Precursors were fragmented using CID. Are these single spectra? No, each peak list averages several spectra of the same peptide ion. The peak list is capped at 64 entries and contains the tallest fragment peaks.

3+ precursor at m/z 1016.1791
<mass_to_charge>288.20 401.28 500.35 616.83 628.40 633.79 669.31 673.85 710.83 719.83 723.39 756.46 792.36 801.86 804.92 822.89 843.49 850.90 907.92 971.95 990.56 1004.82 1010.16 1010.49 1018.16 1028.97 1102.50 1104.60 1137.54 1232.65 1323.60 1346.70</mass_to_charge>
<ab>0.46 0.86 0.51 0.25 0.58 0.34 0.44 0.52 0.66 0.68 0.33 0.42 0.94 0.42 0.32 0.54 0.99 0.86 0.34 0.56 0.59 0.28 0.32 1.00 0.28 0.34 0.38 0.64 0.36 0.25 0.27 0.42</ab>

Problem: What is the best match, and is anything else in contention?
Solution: EDINSAHSLAVEATYVNQNFSQQVLLR
Confidence: 0.99
Next best: nothing close

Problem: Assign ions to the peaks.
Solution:
  288.20 y2
  401.28 y3
  500.35 y4
  616.83 y10++
  628.40 y5
  633.79 b12++
  669.31 b13++
  673.85 y11++
  710.83 b14-H2O++
  719.83 b14++
  723.39 y12++
  756.46 y6
  792.36 b15-H2O++
  804.92 y13++
  843.49 y7
  850.90 b16++
  907.92 b17++
  971.95 b18++
  990.56 y8
  1010.16 p-H2O+++
  1010.49 p-NH3+++
  1028.97 b19++
  1102.50 b20++
  1104.60 y9
  1137.54 b11
  1232.65 y10
  1323.60 b24++
  1346.70 y11

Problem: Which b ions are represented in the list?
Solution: b11, b12, b13, b14, b16, b17, b18, b19, b20 and b24.

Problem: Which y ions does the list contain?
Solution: y2, y3, y4, y5, y6, y7, y8, y9, y10, y11, y12 and y13.